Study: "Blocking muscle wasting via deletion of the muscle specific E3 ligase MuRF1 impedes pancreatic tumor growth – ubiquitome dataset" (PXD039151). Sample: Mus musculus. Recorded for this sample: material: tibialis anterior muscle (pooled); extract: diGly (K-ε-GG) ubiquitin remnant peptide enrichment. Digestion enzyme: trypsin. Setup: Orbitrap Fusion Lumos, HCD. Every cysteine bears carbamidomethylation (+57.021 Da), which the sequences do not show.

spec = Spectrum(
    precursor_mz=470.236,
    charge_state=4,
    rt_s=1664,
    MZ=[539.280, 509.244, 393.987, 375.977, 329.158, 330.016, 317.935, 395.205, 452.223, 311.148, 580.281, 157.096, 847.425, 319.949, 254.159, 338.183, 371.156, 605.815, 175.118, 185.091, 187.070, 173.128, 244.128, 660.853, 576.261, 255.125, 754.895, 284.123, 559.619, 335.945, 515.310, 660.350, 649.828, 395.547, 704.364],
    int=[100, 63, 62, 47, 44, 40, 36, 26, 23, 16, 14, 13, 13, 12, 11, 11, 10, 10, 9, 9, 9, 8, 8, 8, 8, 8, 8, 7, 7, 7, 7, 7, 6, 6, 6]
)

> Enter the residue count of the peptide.
17 residues long.

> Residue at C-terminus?
R (arginine).

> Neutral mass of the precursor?
In daltons, 1876.915, from (m/z − 1.00728) × 4.

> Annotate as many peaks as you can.
- 539.280: y10++
- 509.244: y5
- 395.205: y3
- 452.223: y4
- 580.281: y6
- 157.096: a2
- 847.425: y15++
- 254.159: internal PR
- 338.183: y2
- 371.156: b4
- 175.118: y1
- 185.091: b2
- 187.070: internal GE
- 660.853: y11++ isotope
- 255.125: y5++
- 284.123: internal PGE
- 660.350: y11++
- 649.828: b11++

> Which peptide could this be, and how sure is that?
* SPGETSK(gg)PRPFAGGGYR [0.99]

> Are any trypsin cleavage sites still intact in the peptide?
None.

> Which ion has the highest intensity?
mz=539.280; ion=y10++; description=the last 10 residues (PRPFAGGGYR), charge 2+

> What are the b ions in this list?
b2, b4 and b11.

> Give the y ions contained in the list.
y1, y2, y3, y4, y5, y6, y10, y11 and y15.